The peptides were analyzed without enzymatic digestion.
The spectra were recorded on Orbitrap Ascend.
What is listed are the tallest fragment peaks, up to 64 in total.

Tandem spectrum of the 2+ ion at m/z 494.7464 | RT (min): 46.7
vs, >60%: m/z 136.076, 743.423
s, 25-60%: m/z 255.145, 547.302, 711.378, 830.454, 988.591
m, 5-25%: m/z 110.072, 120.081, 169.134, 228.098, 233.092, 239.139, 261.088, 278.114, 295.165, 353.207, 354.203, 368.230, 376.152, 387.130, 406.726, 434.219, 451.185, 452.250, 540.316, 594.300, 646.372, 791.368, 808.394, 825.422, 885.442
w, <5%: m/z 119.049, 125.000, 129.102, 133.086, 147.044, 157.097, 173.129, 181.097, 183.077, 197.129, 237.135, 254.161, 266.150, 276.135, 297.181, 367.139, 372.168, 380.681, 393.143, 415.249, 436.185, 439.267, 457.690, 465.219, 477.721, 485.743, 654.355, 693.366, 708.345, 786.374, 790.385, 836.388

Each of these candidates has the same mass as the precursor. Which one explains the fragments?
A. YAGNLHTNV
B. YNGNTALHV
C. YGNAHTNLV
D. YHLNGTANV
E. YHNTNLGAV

B, peptide YNGNTALHV. Match counts for b and y ions: 1 for A, 8 for B, 2 for C, 1 for D and 1 for E.

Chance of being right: 0.99
Fragment matches: 255.145 = y2; 368.230 = y3; 439.267 = y4; 540.316 = y5; 654.355 = y6; 711.378 = y7; 825.422 = y8; 278.114 = b2; 237.135 = y2-H2O; 693.366 = y7-H2O; 808.394 = y8-NH3; 261.088 = b2-NH3; 485.743 = p-H2O 2+; 110.072 = H immonium; 136.076 = Y immonium